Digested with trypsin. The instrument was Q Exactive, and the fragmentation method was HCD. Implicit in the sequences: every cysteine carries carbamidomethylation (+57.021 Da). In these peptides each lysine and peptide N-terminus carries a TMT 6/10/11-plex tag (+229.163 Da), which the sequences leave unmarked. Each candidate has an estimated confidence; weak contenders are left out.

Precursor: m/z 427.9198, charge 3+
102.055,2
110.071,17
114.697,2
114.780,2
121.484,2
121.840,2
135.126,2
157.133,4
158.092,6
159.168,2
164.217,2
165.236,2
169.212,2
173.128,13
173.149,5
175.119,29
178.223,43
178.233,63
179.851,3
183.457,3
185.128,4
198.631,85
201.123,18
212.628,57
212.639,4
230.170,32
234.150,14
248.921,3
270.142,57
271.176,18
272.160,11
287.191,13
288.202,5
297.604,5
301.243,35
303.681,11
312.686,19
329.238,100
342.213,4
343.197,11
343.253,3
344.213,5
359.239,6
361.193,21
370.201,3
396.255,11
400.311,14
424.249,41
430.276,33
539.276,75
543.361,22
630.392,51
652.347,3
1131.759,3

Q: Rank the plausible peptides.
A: GHDISLAALR (0.99)

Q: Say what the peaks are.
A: 175.12 = y1, 288.20 = y2, 359.24 = y3, 430.28 = y4, 543.36 = y5, 630.39 = y6, 287.19 = b1, 424.25 = b2, 212.63 = b2^2+, 539.28 = b3, 270.14 = b3^2+, 370.20 = b5^2+, 158.09 = y1-NH3, 271.18 = y2-NH3, 342.21 = y3-NH3, 361.19 = b5-H2O^2+, 396.26 = a2, 157.13 = internal-LA-CO, 173.13 = internal-IS-CO, 185.13 = internal-LA, 201.12 = internal-IS, 272.16 = internal-SLA, 343.20 = internal-SLAA, 110.07 = immonium H, 230.17 = tag ion

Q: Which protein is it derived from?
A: 5'-(N(7)-methylguanosine 5'-triphospho)-[mRNA] hydrolase (Dcp1b, D3ZZJ7), residues 13 to 22.

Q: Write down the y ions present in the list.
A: y1, y2, y3, y4, y5 and y6.

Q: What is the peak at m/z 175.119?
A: The signal at m/z 175.119 is annotated y1: the last residue (R), charge 1+.